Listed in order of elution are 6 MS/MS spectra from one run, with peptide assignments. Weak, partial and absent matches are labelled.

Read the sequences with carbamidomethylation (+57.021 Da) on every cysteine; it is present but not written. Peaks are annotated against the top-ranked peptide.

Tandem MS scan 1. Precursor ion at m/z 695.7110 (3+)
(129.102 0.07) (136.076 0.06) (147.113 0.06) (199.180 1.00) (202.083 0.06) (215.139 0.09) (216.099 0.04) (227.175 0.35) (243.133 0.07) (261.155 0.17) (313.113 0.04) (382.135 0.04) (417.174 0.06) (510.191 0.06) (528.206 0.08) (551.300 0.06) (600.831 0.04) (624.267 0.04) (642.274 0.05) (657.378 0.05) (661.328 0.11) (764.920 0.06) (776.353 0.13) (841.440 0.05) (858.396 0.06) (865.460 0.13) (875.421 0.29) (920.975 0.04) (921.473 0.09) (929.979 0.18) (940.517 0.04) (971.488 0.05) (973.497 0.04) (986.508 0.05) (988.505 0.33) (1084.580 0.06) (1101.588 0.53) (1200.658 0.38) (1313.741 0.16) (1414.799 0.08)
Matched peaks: no assignments
What it could be: none found
Neutral mass: 2084.111 Da

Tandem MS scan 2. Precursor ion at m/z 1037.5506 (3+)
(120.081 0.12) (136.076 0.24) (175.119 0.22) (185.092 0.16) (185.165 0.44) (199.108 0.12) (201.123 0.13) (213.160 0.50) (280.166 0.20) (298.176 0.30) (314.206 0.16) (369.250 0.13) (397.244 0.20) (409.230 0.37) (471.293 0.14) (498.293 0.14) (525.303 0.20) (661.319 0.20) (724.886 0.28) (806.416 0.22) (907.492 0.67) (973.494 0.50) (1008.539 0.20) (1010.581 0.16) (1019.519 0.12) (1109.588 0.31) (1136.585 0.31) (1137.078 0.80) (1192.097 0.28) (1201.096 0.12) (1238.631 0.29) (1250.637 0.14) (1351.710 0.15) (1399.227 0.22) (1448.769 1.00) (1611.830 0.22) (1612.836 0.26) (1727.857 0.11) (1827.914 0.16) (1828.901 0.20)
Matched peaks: y_12 1448.769; y_19++ iso1 1137.078; y_7 907.492; b_2 213.160; a_2 185.165; y_3 409.230; y_19++ 1136.585; y_9 1109.588; internal VTP 298.176; y_10 1238.631; y_20-H2O++ 1192.097; y_12++ 724.886; y_13 iso1 1612.836; imm(Y) 136.076; y_13 1611.830; y_24++ 1399.227; y_1 175.119; y_13++ 806.416; internal PSLV 397.244; internal PTFVTD 661.319; y_8 1008.539; internal VTP-H2O 280.166; b_3 314.206; y_15 1827.914; internal PS 185.092; y_11 1351.710; b_5 498.293; y_21++ 1250.637; internal VT 201.123; internal TP 199.108; imm(F) 120.081; y_20++ 1201.096
What it could be:
  LVTPSLVQ(deam)PTFVTDYPIETTPLCKPHR, probability 80%
  LVTPSLVQPTFVTDYPIETTPLCKPHR isolated at M+1, probability 10%
Neutral mass: 3109.630 Da

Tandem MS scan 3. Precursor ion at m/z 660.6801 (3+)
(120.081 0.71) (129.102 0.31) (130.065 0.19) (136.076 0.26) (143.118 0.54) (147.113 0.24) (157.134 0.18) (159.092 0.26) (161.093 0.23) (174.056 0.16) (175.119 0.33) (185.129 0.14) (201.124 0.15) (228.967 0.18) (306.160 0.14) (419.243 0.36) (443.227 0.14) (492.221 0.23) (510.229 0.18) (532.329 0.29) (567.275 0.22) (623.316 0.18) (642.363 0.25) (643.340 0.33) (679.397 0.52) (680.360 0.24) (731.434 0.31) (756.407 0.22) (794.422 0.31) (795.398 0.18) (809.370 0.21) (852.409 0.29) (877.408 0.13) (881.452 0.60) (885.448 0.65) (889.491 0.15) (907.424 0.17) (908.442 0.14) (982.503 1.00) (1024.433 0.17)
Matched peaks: y_8 982.503; imm(F) 120.081; b_7 885.448; y_7 881.452; y_5 679.397; y_3 419.243; y_1 175.119; y_6 794.422; y_4 532.329; imm(W) 159.092; b_5 642.363; b_6 756.407; a_2 157.134; y_2 306.160; b_7++ 443.227; b_2 185.129
What it could be:
  ALK(me)EWNELTSDFIIMR, probability 65%
  ALKE(me)WNELTSDFIIMR, probability 20%
Neutral mass: 1979.018 Da

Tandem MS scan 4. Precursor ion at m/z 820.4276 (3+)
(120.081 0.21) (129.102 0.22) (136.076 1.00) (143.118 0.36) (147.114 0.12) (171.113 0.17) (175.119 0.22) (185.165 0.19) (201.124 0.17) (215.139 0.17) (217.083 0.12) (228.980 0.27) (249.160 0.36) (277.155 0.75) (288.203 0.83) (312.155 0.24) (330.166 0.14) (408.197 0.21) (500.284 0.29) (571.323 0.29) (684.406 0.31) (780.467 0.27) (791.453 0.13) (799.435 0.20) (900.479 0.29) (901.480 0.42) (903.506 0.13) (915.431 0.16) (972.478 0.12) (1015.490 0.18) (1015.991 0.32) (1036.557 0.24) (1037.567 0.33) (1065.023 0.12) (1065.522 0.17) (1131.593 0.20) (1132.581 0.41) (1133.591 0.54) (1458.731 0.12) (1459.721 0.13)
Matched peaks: imm(Y) 136.076; y_2 288.203; y_5-H2O++ 277.155; y_8 iso1 901.480; b_20-H2O++ 1132.581; b_9 iso1 1037.567; y_6 684.406; y_5 571.323; y_4 500.284; y_8 900.479; b_9 1036.557; internal TLD-H2O 312.155; y_1 175.119; y_7 799.435; internal VT 201.124; a_2 215.139; internal TLD 330.166; internal TD 217.083
What it could be:
  ELLHTITLDYEEVTDIAPDIR isolated at M+3, probability 90%
Calculated mass: 2455.2482 Da
Neutral mass: 2458.261 Da (M+3 peak)
Order not shown by the fragments: E1-D9, Y10-V13, P18-D19

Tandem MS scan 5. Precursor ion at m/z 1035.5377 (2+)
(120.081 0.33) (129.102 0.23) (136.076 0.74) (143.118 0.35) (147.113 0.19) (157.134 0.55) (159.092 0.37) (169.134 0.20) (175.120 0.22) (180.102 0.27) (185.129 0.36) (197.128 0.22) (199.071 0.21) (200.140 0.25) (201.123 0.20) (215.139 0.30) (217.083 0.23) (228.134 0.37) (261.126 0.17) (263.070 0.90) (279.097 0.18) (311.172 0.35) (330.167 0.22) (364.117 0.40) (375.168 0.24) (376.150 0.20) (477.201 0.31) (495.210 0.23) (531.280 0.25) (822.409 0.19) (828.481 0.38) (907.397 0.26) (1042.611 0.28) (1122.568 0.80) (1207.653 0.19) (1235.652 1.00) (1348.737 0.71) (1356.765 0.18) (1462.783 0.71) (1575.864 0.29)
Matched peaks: b_11 1235.652; internal M(ox)D 263.070; b_10 1122.568; b_13 1462.783; b_12 1348.737; a_2 157.134; internal M(ox)DT 364.117; internal IN 228.134; b_2 185.129; imm(F) 120.081; y_4-H2O 477.201; y_2-H2O 215.139; b_14 1575.864; internal IN-CO 200.140; internal NIM(ox) 375.168; y_4 495.210; internal DT 217.083; y_3-H2O 330.167; internal DT-H2O 199.071; internal LS 201.123; a_11 1207.653; internal IM(ox) 261.126
What it could be:
  ALSTTEFTK(me)ELINIM(ox)DTL, probability 25%
  ALSTTEFTKE(me)LINIM(ox)DTL, probability 5%
  ALSTTE(me)FTKELINIM(ox)DTL, probability 5%
  other, probability 65%
Neutral mass: 2069.061 Da

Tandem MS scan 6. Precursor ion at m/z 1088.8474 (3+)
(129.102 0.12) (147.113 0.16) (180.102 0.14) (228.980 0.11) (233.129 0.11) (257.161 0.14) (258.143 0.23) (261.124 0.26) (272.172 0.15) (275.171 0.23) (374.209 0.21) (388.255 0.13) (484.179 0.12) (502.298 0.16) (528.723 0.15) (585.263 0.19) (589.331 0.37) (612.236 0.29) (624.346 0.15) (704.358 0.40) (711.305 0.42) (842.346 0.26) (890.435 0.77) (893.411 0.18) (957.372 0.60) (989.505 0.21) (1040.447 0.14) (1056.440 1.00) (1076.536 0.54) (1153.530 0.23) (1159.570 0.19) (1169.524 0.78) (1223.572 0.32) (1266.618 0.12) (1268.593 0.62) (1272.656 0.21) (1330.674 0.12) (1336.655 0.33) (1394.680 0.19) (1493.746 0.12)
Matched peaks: b_10 1056.440; b_11 1169.524; y_7 890.435; b_12 1268.593; b_9 957.372; y_9 1076.536; b_7 711.305; y_6 704.358; y_5 589.331; y_11 1336.655; y_10 1223.572; b_6 612.236; b_8 842.346; internal LM(ox) 261.124; y_2 275.171; y_2-NH3 258.143; y_11-CH4SO 1272.656; internal ILM(ox) 374.209; y_8 989.505; y_10-CH4SO 1159.570; b_11++ 585.263; y_1 147.113; y_4 502.298; b_10++ 528.723; y_2-H2O 257.161; y_3 388.255; b_5 484.179; y_1-H2O 129.102
What it could be:
  DGSSHQVMDVLVGDETGSILM(ox)SVWDSNIQK isolated at M+1, probability 99%
Calculated mass: 3262.5122 Da
Neutral mass: 3263.520 Da (M+1 peak)
Order not shown by the fragments: D1-H5, G13-I19

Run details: Experimental condition: organism: Metallosphaera javensis; material: whole cells; treatment: none (host monoculture). The peptides come from proteins digested with trypsin. Data were collected with HCD fragmentation on Orbitrap Exploris 480.